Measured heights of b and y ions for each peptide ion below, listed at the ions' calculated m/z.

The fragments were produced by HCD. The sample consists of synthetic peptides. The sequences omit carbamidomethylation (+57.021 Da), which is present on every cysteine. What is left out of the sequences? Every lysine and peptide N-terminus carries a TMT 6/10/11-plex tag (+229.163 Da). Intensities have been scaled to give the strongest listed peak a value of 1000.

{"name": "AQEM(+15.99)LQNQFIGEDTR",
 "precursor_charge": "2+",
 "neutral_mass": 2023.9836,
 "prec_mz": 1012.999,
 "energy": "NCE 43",
 "mass_to_charge": [175.119, 276.167, 301.207, 391.194, 429.266, 558.308, 577.258, 690.342, 705.344, 837.410, 1079.512],
 "intensity": [230, 1000, 330, 60, 240, 230, 40, 20, 20, 10, 10],
 "ion": ["y1", "y2", "b1", "y3", "b2", "b3", "y5", "y6", "b4", "y7", "y9"]}

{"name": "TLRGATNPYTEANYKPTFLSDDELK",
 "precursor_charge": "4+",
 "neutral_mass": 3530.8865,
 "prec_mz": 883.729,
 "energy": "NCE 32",
 "mass_to_charge": [376.276, 472.280, 489.360, 520.806, 602.338, 618.402, 652.862, 713.725, 717.383, 733.429, 752.901, 779.758, 809.923, 828.781, 848.456, 866.476, 876.003, 891.455, 895.486, 933.829, 935.488, 943.552, 957.535, 972.171, 1014.556, 1048.572, 1050.075, 1070.084, 1114.596, 1165.120, 1246.652, 1295.178, 1393.741],
 "intensity": [625, 375, 375, 375, 625, 500, 375, 1000, 625, 500, 375, 250, 500, 250, 250, 375, 375, 250, 125, 250, 750, 250, 250, 250, 250, 250, 375, 375, 250, 375, 125, 125, 500],
 "ion": ["y1", "b7²⁺", "y2", "b8²⁺", "b9²⁺", "y3", "b10²⁺", "b15³⁺", "b11²⁺", "y4", "b12²⁺", "b17³⁺", "b13²⁺", "b18³⁺", "y5", "b19³⁺", "y11²⁺", "b14²⁺", "b20³⁺", "b21³⁺", "y6", "b7", "y12²⁺", "b22³⁺", "y13²⁺", "y7", "y14²⁺", "b15²⁺", "y15²⁺", "y16²⁺", "y17²⁺", "y18²⁺", "y10"]}

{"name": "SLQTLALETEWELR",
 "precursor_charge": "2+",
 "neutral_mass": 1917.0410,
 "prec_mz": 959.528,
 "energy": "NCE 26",
 "mass_to_charge": [175.119, 288.203, 317.202, 430.286, 558.345, 603.325, 659.393, 772.477, 833.415, 843.514, 956.598, 962.458, 1075.542, 1085.640, 1146.579, 1259.663, 1315.731, 1360.711, 1488.769, 1630.853, 1743.937],
 "intensity": [420, 1000, 210, 460, 580, 790, 370, 640, 420, 490, 460, 500, 400, 480, 710, 390, 540, 390, 200, 580, 150],
 "ion": ["y1", "y2", "b1", "b2", "b3", "y4", "b4", "b5", "y6", "b6", "b7", "y7", "y8", "b8", "y9", "y10", "b10", "y11", "y12", "b12", "b13"]}

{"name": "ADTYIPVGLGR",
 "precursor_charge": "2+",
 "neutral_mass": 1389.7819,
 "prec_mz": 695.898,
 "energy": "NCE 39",
 "mass_to_charge": [175.119, 232.140, 301.207, 345.224, 402.246, 416.234, 501.314, 517.282, 598.367, 680.345, 711.451, 793.429, 874.515, 890.482, 975.562, 989.551, 1046.572, 1090.589, 1216.677],
 "intensity": [410, 110, 230, 40, 140, 710, 40, 430, 560, 1000, 110, 730, 100, 40, 430, 40, 70, 100, 40],
 "ion": ["y1", "y2", "b1", "y3", "y4", "b2", "y5", "b3", "y6", "b4", "y7", "b5", "y8", "b6", "y9", "b7", "b8", "y10", "b10"]}

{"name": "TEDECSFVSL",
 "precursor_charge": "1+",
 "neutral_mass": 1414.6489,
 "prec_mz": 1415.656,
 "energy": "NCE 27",
 "mass_to_charge": [331.218, 460.260, 575.287, 704.330, 864.361, 951.393, 1098.461, 1197.530, 1284.562],
 "intensity": [50, 120, 410, 210, 190, 280, 610, 1000, 330],
 "ion": ["b1", "b2", "b3", "b4", "b5", "b6", "b7", "b8", "b9"]}

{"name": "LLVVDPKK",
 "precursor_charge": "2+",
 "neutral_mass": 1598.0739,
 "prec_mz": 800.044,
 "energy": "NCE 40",
 "mass_to_charge": [343.254, 376.276, 456.338, 555.407, 654.475, 733.534, 769.502, 830.586, 945.613, 1044.682, 1143.750, 1256.834],
 "intensity": [480, 430, 360, 210, 80, 40, 400, 1000, 80, 60, 50, 50],
 "ion": ["b1", "y1", "b2", "b3", "b4", "y2", "b5", "y3", "y4", "y5", "y6", "y7"]}

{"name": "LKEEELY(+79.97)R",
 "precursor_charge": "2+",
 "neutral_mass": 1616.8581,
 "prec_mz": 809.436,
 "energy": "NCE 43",
 "mass_to_charge": [175.119, 343.254, 418.149, 479.802, 531.233, 544.324, 600.866, 638.313, 660.275, 700.512, 722.380, 789.318, 829.555, 918.360, 958.597, 1087.640, 1200.724, 1275.618],
 "intensity": [1000, 390, 180, 260, 460, 550, 230, 60, 120, 180, 100, 180, 140, 70, 160, 220, 60, 30],
 "ion": ["y1", "b1", "y2", "b4²⁺", "y3", "b5²⁺", "b6²⁺", "y7²⁺", "y4", "b2", "b7²⁺", "y5", "b3", "y6", "b4", "b5", "b6", "y7"]}

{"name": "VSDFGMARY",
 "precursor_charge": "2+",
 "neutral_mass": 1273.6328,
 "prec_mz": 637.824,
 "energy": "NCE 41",
 "mass_to_charge": [182.081, 329.239, 338.182, 409.219, 416.271, 531.298, 540.260, 547.287, 597.281, 678.366, 735.387, 744.350, 859.377, 866.428, 937.465, 946.409],
 "intensity": [60, 220, 60, 40, 80, 870, 20, 60, 80, 180, 1000, 950, 60, 370, 170, 200],
 "ion": ["y1", "b1", "y2", "y3", "b2", "b3", "y4", "b8²⁺", "y5", "b4", "b5", "y6", "y7", "b6", "b7", "y8"]}

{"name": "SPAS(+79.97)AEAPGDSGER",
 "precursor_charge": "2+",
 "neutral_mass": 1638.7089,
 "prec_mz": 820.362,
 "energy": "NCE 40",
 "mass_to_charge": [175.119, 317.202, 361.183, 448.215, 485.292, 717.316, 788.353, 917.396, 988.433],
 "intensity": [470, 560, 50, 1000, 70, 230, 290, 50, 60],
 "ion": ["y1", "b1", "y3", "y4", "b3", "y7", "y8", "y9", "y10"]}